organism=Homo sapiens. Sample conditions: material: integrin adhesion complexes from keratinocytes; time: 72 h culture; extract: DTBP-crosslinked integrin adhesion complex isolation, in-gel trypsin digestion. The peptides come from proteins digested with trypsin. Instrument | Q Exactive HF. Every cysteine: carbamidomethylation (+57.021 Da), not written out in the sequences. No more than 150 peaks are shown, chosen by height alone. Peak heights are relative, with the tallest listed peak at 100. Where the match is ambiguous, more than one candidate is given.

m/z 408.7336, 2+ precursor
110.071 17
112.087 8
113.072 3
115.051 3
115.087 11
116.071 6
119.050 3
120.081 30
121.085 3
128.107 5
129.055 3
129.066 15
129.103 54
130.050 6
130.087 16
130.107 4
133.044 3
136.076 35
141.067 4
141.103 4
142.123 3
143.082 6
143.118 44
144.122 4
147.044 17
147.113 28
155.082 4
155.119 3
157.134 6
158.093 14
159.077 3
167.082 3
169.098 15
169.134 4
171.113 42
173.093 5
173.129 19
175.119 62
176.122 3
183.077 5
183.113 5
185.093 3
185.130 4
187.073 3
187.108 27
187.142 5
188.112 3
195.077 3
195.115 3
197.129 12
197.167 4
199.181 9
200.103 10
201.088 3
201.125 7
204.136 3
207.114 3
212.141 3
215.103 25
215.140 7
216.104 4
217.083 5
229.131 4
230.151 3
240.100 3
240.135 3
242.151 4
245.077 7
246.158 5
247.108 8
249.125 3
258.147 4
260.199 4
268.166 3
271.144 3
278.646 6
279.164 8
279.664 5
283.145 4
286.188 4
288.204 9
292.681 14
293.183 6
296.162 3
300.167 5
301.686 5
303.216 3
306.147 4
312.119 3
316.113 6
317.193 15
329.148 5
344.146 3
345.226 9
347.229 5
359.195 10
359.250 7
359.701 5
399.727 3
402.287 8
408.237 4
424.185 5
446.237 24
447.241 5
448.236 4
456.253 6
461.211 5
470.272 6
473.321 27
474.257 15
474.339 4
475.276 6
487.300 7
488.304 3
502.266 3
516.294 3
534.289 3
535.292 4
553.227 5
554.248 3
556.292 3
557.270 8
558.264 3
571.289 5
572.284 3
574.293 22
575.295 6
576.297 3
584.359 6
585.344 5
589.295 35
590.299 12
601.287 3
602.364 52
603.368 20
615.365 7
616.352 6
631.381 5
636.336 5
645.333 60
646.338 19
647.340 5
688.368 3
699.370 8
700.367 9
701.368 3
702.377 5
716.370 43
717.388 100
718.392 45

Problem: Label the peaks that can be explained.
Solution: 147.113 (y1); 303.216 (y2); 402.287 (y3); 473.321 (y4); 602.364 (y5); 301.686 (y5++); 717.388 (y6); 359.195 (y6++); 215.103 (b2); 344.146 (b3); 129.103 (y1-H2O); 130.087 (y1-NH3); 286.188 (y2-NH3); 584.359 (y5-H2O); 585.344 (y5-NH3); 292.681 (y5-H2O++); 699.370 (y6-H2O); 700.367 (y6-NH3); 187.108 (a2); 399.727 (precursor-H2O++); 316.113 (internal DEA); 112.087 (immonium R-NH3); 130.107 (y1-H2O isotope); 188.112 (a2 isotope); 216.104 (b2 isotope); 293.183 (y5-H2O++ isotope); 603.368 (y5 isotope); 701.368 (y6-NH3 isotope); 718.392 (y6 isotope)

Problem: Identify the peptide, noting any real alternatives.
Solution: VDEAVRK (98%)

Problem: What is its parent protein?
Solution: Plectin (PLEC, Q15149), residues 3881 to 3887.

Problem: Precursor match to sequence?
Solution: The calculated m/z is 408.7323, so the error is +3.1 ppm.

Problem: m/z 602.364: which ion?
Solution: That peak, m/z 602.364, is y5: the last 5 residues (EAVRK), charge 1+.